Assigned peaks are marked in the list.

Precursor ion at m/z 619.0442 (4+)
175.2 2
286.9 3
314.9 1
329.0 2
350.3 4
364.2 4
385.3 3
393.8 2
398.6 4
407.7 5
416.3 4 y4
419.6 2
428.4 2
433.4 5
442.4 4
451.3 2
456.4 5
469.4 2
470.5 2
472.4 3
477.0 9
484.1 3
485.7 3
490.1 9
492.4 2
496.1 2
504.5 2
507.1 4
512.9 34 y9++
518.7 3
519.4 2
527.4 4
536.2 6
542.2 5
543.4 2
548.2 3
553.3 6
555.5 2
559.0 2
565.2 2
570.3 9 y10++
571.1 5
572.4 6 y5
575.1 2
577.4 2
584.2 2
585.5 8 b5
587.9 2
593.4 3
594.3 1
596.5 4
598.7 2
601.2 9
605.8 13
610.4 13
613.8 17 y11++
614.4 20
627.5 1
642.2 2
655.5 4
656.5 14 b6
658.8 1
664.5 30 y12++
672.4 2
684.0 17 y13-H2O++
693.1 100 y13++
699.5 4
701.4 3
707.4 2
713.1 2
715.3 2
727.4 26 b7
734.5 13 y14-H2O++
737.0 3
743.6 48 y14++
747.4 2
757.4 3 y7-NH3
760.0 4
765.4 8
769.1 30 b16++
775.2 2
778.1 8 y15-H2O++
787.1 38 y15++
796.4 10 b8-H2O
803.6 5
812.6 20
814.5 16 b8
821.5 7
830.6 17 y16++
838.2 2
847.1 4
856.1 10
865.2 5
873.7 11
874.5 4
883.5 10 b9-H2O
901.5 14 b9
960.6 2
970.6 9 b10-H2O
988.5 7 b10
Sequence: LSRLDAASSSTGTSDSYSDRPSGR
Match confidence: confident
Mods: none
Theoretical neutral mass: 2472.1477 Da
Precursor mass error: +0.0 ppm
Bond coverage: 14 of 23
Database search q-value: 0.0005
Protein: Protein phosphatase 1 regulatory subunit (PPP1R12B, A0A6J0SPH2)
Organism: Pogona vitticeps

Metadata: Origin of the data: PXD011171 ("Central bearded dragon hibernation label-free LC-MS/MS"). The specimen is from Pogona vitticeps. The digest was prepared with trypsin. The peptides were measured on Orbitrap Fusion Lumos. Fragment m/z values are accurate only to about 0.5.